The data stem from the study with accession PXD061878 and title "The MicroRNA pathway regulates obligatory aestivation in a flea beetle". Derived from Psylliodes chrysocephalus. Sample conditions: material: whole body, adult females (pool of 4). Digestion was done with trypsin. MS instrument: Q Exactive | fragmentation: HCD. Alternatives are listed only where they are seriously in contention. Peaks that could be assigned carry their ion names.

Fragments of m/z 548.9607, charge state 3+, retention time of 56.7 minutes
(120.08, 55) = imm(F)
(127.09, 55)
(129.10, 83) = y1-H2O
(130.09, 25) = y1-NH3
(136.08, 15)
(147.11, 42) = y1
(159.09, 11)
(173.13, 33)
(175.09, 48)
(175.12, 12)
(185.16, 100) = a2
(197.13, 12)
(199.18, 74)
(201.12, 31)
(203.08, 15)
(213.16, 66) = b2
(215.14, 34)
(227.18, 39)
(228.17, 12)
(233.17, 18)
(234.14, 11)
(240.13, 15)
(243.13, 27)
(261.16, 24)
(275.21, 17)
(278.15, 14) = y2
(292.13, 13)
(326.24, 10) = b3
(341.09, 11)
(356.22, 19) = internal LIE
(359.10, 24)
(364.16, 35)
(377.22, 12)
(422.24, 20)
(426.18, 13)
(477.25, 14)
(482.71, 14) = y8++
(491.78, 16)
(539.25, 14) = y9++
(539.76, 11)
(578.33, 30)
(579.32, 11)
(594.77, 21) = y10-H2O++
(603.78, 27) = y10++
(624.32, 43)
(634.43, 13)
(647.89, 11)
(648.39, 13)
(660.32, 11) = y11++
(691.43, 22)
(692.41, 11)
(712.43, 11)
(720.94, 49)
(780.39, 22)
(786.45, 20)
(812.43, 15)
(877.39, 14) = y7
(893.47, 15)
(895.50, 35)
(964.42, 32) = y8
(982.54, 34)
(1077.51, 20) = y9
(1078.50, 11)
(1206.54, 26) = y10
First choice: VLLIELSGEHFEMK (0.99)
Calculated monoisotopic mass: 1643.8593 Da | Error: +0.6 ppm | From protein: Phosphotransferase (PSYICH_LOCUS10601, A0A9P0GGU0) | Taxon: Psylliodes chrysocephalus | Order taken from the database: V1-L2, G8-E12